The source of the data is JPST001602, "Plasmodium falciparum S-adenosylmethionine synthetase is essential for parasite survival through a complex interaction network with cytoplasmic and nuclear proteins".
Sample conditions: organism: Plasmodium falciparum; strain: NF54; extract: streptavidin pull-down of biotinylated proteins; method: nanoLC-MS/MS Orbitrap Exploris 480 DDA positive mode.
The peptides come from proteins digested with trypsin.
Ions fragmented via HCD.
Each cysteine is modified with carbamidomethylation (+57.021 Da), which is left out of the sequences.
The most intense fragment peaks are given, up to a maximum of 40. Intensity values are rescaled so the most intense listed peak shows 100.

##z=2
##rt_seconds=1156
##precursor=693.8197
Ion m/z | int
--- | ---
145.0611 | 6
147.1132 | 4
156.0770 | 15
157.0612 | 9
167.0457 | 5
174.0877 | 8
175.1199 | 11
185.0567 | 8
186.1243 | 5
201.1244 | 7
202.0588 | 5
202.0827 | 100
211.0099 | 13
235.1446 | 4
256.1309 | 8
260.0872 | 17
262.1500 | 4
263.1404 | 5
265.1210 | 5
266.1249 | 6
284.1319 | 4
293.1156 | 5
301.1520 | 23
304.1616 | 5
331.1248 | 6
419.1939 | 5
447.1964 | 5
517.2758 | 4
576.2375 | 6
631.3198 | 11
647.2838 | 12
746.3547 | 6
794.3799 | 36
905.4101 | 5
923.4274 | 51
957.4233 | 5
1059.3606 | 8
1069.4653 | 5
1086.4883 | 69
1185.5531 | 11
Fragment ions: a2 at 174.0877, y1 at 175.1199, b2-NH3 at 185.0567, b2 at 202.0827, VY-CO internal at 235.1446, VY internal at 263.1404, YE-CO internal at 265.1210, YE internal at 293.1156, b3 at 301.1520, y2 at 304.1616, y4 at 517.2758, b5-NH3 at 576.2375, y5 at 631.3198, y6 at 794.3799, y7-H2O at 905.4101, y7 at 923.4274, y8-NH3 at 1069.4653, y8 at 1086.4883, y9 at 1185.5531
Rank 1: SNVYEYNNVER, near certain
Modified residues: none; Calculated mass: 1385.6212 Da; Share of listed intensity explained: 70%; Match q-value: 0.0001; Measured neutral mass: 1385.625 Da; Order not fixed by the main ion series: S1-N2, N8-V9